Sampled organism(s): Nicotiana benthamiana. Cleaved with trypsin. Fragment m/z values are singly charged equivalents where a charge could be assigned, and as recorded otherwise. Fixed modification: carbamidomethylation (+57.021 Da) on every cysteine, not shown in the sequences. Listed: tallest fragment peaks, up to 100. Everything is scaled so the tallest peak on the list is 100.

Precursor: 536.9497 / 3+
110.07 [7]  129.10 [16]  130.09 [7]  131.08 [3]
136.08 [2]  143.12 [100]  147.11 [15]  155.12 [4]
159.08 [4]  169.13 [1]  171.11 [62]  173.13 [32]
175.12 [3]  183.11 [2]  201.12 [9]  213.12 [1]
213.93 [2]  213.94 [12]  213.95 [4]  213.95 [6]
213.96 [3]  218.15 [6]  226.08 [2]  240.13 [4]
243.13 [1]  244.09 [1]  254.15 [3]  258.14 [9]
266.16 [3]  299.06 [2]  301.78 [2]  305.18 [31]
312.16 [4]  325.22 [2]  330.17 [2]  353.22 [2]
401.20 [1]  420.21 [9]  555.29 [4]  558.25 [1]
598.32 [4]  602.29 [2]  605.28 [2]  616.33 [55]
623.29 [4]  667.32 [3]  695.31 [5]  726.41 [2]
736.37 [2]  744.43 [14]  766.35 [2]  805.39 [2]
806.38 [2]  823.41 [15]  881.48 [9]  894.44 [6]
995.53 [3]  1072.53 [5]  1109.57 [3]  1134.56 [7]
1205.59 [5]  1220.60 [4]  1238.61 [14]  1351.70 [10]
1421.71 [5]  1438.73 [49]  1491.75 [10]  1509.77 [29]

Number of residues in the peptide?
The peptide is 15 residues long.

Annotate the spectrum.
147.11,y1
218.15,y2
305.18,y3
420.21,y4
616.33,y6
744.43,y7
881.48,y8
995.53,y9
1109.57,y10
555.29,y10++
1238.61,y11
1351.70,y12
1438.73,y13
1509.77,y14
171.11,b2
258.14,b3
129.10,y1-H2O
130.09,y1-NH3
201.12,y2-NH3
598.32,y6-H2O
726.41,y7-H2O
1220.60,y11-H2O
1421.71,y13-NH3
1491.75,y14-H2O
240.13,b3-H2O
353.22,b4-H2O
143.12,a2
131.08,AS-CO internal
159.08,AS internal
226.08,EN-H2O internal
243.13,IE internal
244.09,EN internal
266.16,HK internal
312.16,PVD internal
325.22,KPV internal
330.17,SIE internal
401.20,ASIE internal
110.07,imm. H

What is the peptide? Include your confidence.
VASIENNHKPVDSAK [99%]

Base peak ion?
The m/z 143.12 peak is a2, meaning the first 2 residues (VA), charge 1+, minus CO.